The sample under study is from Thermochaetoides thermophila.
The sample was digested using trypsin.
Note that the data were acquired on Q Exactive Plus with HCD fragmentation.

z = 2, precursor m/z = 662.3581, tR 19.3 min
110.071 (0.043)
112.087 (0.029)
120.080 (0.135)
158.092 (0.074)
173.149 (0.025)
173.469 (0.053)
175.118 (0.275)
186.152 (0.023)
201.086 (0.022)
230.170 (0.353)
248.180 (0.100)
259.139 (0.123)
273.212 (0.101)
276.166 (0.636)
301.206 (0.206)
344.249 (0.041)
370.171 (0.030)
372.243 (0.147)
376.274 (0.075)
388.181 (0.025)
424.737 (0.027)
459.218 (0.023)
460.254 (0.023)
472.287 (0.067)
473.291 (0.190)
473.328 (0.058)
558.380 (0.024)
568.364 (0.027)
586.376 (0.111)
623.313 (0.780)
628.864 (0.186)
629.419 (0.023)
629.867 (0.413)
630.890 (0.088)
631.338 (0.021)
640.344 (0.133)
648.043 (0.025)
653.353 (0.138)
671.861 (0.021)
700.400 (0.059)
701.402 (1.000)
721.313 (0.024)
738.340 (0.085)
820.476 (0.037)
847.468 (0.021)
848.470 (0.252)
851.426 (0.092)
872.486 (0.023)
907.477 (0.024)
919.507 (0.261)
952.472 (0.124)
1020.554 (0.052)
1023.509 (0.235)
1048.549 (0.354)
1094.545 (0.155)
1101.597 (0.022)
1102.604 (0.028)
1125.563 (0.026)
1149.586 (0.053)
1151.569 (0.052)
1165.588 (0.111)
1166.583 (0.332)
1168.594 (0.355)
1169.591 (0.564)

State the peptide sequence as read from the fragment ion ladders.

Precursor m/z 662.3581, charge 2+, neutral mass 1322.702 Da.

From a start of water plus a proton (19.018), the y ions read from the C-terminal end:
y1 175.118: +156.100 = R
y2 276.166: +101.048 = T
y 623.313: +347.147 = a gap, not read here
y 738.340: +115.027 = D
y 851.426: +113.086 = L/I
y 952.472: +101.046 = T
y 1023.509: +71.037 = A
From: last y ion; to: whole peptide (MH+); difference: 300.20 = A with the terminal +229.16

b series, read from the N-terminus, beginning at a proton (1.007):
b1 301.206: +300.199 = A with the terminal +229.16
b2 372.243: +71.037 = A
b3 473.291: +101.048 = T
b4 586.376: +113.085 = L/I
b5 701.402: +115.026 = D
b6 848.470: +147.068 = F
b7 919.507: +71.037 = A
b8 1048.549: +129.042 = E
b9 1149.586: +101.037 = T
Mass difference, last b ion to MH+ minus H2O: 156.11 = R

[TMT6plex]-AATIDFAETR, calculated mass 1322.703 Da, is the peptide that was matched. The mass differences alone cannot distinguish L from I.

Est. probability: 99%
Identified fragments: b5+ 701.402, y5+ 623.313, y2+ 276.166, b8+ 1048.549, cleaved tag 230.170, y1+ 175.118, b7+ 919.507, b6+ 848.470, y9+ 1023.509, b1+ 301.206, b3+ 473.291, b2+ 372.243, precursor-H2O++ 653.353, imm F 120.080, y8+ 952.472, y2-NH3+ 259.139, b4+ 586.376, a1+ 273.212, y7+ 851.426, y6+ 738.340, y1-NH3+ 158.092, b9+ 1149.586, a8+ 1020.554, a2+ 344.249, a6+ 820.476, imm R-NH3 112.087, b4-H2O+ 568.364, y3-NH3+ 388.181, a4+ 558.380, y6-NH3+ 721.313, y4-NH3+ 459.218, int(AE) 201.086